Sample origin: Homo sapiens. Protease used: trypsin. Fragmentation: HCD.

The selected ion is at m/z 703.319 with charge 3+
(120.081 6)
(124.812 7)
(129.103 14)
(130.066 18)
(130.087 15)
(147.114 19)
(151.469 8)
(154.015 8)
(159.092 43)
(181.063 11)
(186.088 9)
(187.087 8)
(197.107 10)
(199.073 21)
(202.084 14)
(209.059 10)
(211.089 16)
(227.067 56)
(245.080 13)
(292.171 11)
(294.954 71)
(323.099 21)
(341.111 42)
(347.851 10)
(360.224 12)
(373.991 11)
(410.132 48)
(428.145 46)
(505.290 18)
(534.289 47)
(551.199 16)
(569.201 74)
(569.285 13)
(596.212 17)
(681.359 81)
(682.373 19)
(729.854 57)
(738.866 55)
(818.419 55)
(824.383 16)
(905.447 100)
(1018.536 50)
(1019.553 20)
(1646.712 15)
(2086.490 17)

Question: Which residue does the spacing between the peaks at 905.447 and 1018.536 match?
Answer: With a residue mass of 113.084, leucine or isoleucine (L/I) matches the gap of 113.089.

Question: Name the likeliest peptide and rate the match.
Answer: EDNSWENNTLSHFSSNVK (confident, 99%)

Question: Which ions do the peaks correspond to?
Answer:
y1+ 147.114
y3+ 360.224
y5+ 534.289
y6+ 681.359
y7+ 818.419
y8+ 905.447
y9+ 1018.536
y13++ 738.866
b2+ 245.080
y1-H2O+ 129.103
y1-NH3+ 130.087
y13-H2O++ 729.854
b2-H2O+ 227.067
b3-H2O+ 341.111
b4-H2O+ 428.145
int NS 202.084
F immonium 120.081
W immonium 159.092

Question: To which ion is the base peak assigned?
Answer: The ion at m/z 905.447 is y8+, corresponding to the last 8 residues (SHFSSNVK), charge 1+.

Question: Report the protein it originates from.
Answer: AN1-type zinc finger protein 4 (ZFAND4, Q86XD8), residues 319 to 336.

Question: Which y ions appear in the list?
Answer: y1, y3, y5, y6, y7, y8, y9 and y13.

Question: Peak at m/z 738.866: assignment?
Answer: That's y13++ at m/z 738.866, in other words the last 13 residues (ENNTLSHFSSNVK), charge 2+.